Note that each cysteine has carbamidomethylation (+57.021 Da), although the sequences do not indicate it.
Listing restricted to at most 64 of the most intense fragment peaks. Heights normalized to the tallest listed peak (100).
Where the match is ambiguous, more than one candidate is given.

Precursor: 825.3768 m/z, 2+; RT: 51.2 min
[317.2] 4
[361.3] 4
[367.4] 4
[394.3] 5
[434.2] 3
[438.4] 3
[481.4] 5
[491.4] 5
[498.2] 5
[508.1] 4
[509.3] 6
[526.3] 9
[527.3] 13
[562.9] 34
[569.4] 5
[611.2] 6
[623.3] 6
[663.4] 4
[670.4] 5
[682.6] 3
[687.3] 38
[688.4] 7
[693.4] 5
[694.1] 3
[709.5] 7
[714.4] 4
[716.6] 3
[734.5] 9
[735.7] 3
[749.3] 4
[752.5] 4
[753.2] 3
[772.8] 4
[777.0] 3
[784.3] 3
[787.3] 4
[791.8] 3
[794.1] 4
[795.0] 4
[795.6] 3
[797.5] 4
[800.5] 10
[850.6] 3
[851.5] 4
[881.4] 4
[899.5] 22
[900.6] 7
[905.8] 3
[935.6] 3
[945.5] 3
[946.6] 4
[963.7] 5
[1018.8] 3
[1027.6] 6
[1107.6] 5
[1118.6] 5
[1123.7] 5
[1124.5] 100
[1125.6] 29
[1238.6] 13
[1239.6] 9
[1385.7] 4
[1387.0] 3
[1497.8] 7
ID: YTFNPQVLCCYGK, 99%
Mods: only the fixed ones; Molecular formula: C74H108N18O21S2; Theoretical neutral mass: 1648.7378 Da; Precursor error: +0.8 ppm; Explained intensity: 71%; Bonds covered: 9 of 12; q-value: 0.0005; Neutral mass: 1648.739 Da
Peak annotations: 367.4 = y3 | 394.3 = b3-H2O | 498.2 = a4 | 526.3 = b4 | 527.3 = y4 | 562.9 = y9(2+) | 623.3 = b5 | 687.3 = y5 | 688.4 = y5 13C | 693.4 = y11(2+) | 734.5 = b6-NH3 | 735.7 = b6-NH3 13C | 800.5 = y6 | 850.6 = b7 | 899.5 = y7 | 900.6 = y7 13C | 935.6 = a8 | 945.5 = b8-H2O | 946.6 = b8-NH3 | 963.7 = b8 | 1027.6 = y8 | 1107.6 = y9-NH3 | 1123.7 = b9 | 1124.5 = y9 | 1125.6 = y9 13C | 1238.6 = y10 | 1239.6 = y10 13C | 1385.7 = y11

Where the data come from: The origin of the sample is Drosophila melanogaster. Cleavage enzyme: trypsin. Mass spectrometer: LTQ Orbitrap Elite. Fragmentation method: CID. MS2 resolution: low (0.5 m/z tolerance).